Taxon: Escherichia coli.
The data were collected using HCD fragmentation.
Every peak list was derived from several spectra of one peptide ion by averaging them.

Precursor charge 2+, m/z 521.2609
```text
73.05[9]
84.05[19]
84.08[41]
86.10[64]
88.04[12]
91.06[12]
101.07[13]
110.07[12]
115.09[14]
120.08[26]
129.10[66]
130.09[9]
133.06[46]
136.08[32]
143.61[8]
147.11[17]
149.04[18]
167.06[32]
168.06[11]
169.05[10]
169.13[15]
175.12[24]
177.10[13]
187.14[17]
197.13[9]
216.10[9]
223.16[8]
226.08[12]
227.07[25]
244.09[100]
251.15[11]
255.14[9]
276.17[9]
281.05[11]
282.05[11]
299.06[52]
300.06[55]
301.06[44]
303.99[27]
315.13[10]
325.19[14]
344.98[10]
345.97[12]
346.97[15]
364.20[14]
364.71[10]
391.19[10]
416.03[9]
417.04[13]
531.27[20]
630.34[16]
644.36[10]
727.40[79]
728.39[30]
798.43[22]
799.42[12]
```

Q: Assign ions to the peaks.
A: {"imm(Q-NH3)": 84.05, "a1": 88.04, "imm(Q)": 101.07, "y1": 175.12, "a2": 216.10, "b2-H2O": 226.08, "b2-NH3": 227.07, "b2": 244.09, "y2-NH3": 255.14, "b3": 315.13, "y6(2+)": 364.20, "y7-NH3(2+)": 391.19, "y4": 531.27, "y5": 630.34, "y6": 727.40, "y6 M+1": 728.39, "y7": 798.43, "y7 M+1": 799.42}

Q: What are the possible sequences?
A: DQAPVQMPR
Assignment confidence: almost certain

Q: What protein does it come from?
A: Z-ring associated protein G (zapG, P0ADW3), residues 107 to 115.